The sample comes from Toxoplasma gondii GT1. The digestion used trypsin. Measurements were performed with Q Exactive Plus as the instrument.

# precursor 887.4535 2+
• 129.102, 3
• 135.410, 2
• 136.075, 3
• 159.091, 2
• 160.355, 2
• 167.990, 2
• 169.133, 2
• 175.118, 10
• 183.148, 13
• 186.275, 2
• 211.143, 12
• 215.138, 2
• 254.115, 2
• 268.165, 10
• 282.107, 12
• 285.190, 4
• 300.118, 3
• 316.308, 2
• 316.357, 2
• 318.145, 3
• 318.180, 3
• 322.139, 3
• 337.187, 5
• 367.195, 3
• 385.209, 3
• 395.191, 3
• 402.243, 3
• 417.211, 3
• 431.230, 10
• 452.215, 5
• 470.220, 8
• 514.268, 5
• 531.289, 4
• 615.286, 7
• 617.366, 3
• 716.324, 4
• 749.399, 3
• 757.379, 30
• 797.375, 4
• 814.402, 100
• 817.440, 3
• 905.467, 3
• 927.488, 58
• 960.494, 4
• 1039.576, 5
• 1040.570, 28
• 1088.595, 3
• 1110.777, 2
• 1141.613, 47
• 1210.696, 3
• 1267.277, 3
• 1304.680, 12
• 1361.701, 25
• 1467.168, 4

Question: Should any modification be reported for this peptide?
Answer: Nope.

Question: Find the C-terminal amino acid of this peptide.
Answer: Arginine (R)

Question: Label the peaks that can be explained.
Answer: 175.118 [y1 +R], 402.243 [y3 +NI], 531.289 [y4 +E], 757.379 [y6 +PE], 814.402 [y7 +G], 927.488 [y8 +L], 1040.570 [y9 +I], 1141.613 [y10 +T], 1304.680 [y11 +Y], 1361.701 [y12 +G], 300.118 [b3 +DSP], 470.220 [b5 +LG], 960.494 [b9], 514.268 [y4-NH3], 797.375 [y7-NH3], 282.107 [b3-H2O], 395.191 [b4-H2O], 452.215 [b5-H2O], 716.324 [b7-H2O], 183.148 [int PL-CO], 211.143 [int PL], 215.138 [int TI], 268.165 [int PLG], 322.139 [int GYT], 431.230 [int PLGY], 136.075 [Imm-Y]

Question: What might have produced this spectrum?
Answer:
- DSPLGYTILGPEENIR | near certain